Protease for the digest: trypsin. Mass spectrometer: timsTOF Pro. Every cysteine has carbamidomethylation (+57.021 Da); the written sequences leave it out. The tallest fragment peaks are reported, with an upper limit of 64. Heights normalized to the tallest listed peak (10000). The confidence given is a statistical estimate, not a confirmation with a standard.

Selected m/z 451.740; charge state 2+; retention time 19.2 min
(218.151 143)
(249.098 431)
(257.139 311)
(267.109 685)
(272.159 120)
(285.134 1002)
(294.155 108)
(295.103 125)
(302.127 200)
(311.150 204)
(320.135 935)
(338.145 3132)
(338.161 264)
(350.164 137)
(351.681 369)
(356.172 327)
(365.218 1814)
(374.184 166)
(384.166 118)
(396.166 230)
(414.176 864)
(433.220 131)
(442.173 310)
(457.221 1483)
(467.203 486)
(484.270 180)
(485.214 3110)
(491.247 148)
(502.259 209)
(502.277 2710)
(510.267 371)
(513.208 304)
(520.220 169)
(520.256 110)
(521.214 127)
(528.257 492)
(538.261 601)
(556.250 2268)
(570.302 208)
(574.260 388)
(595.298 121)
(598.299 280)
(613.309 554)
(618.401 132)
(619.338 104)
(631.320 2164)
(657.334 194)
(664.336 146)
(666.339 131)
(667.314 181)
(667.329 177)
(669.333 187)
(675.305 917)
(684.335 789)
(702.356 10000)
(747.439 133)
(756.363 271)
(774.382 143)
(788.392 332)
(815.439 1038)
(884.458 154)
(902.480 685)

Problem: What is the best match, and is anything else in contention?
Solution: {"SLAEHFAK": "99%"}

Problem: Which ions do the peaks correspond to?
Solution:
y2	218.15
EH-H2O internal	249.10
HF-CO internal	257.14
EH internal	267.11
b3	272.16
HF internal	285.13
AEH-H2O internal	320.14
AEH internal	338.15
y6++	351.68
HFA internal	356.17
y3	365.22
EHF-H2O internal	396.17
EHF internal	414.18
y4-H2O	484.27
AEHF internal	485.21
y4	502.28
a5	510.27
b5-H2O	520.26
b5	538.26
y5-H2O	613.31
y5	631.32
b6-H2O	667.31
y6	702.36
b7	756.36
y7	815.44

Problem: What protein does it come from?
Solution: Molybdopterin-guanine dinucleotide biosynthesis protein A (CCNA_02098, A0A0H3C9I1), residues 256 to 263.

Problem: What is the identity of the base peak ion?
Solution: Ion y6 is the peak at m/z 702.356: the last 6 residues (AEHFAK), charge 1+.

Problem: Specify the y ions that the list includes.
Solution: y2, y3, y4, y5, y6 and y7.